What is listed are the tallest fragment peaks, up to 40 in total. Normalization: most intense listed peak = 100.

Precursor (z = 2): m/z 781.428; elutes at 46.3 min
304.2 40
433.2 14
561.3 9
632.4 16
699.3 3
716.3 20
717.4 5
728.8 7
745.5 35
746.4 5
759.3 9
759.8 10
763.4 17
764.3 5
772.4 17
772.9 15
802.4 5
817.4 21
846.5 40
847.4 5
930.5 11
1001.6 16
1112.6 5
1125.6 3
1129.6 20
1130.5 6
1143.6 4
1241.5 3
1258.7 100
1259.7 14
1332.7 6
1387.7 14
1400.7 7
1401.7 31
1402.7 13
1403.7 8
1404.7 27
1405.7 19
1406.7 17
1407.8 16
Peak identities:
304.2	y2+
433.2	b1+
561.3	b2+
632.4	b3+
699.3	y6-NH3+
716.3	y6+
745.5	b4+
746.4	b4+ M+1
772.4	parent-H2O++
817.4	y7+
846.5	b5+
847.4	b5+ M+1
930.5	y8+
1001.6	y9+
1112.6	y10-NH3+
1125.6	b8-H2O+
1129.6	y10+
1130.5	y10+ M+1
1143.6	b8+
1241.5	b9-NH3+
1258.7	b9+
1259.7	b9+ M+1
1387.7	b10+
Candidates:
#1 (+304.21)-QQAITPTVDER [0.99]
Mods: a TMTpro tag on the N-terminus | Formula: C60[13C]7H113N17[15N]2O23 | Share of listed intensity explained: 66% | Cleavages seen: 8 of 10 | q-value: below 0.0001 | From protein: Helicase-like (KY5_6034, A0A291QHH6) | Residues: 779-789 | Protein's organism: Streptomyces formicae | Order not fixed by the main ion series: P6-V8

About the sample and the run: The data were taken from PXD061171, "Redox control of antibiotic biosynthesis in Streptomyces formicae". The sample derives from Streptomyces formicae. Sample details: material: whole-cell biomass; medium: SFM agar; time: 5 days growth. The digest was prepared with trypsin. Fragmentation by CID; spectra measured on Orbitrap Eclipse. The fragment scans are low resolution (about ±0.5 m/z).